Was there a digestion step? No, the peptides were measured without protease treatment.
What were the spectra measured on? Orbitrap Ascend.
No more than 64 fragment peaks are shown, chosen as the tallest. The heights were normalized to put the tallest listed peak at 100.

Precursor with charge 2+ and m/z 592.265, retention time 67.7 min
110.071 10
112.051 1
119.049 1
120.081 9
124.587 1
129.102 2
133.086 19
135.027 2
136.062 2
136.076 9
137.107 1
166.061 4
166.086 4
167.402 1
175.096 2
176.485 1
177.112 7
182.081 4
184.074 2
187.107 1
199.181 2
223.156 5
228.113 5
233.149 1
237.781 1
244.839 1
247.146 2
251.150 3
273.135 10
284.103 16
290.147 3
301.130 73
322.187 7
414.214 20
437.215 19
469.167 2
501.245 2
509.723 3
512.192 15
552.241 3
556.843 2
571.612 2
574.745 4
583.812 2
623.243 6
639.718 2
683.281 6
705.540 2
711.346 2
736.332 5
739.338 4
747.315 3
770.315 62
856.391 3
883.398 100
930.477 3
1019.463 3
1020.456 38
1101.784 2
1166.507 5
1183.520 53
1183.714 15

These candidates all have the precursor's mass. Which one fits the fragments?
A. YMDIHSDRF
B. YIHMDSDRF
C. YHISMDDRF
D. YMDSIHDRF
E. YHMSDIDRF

C, peptide YHISMDDRF.

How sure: 99%
Peak assignments: {"110.071": "imm. H", "120.081": "imm. F", "136.076": "imm. Y", "166.086": "y1", "223.156": "int. HI-CO", "251.150": "int. HI", "273.135": "a2", "301.130": "b2", "322.187": "y2", "414.214": "b3", "437.215": "y3", "501.245": "b4", "509.723": "b8^2+", "552.241": "y4", "683.281": "y5", "747.315": "b6", "770.315": "y6", "883.398": "y7", "1020.456": "y8", "1183.520": "p"}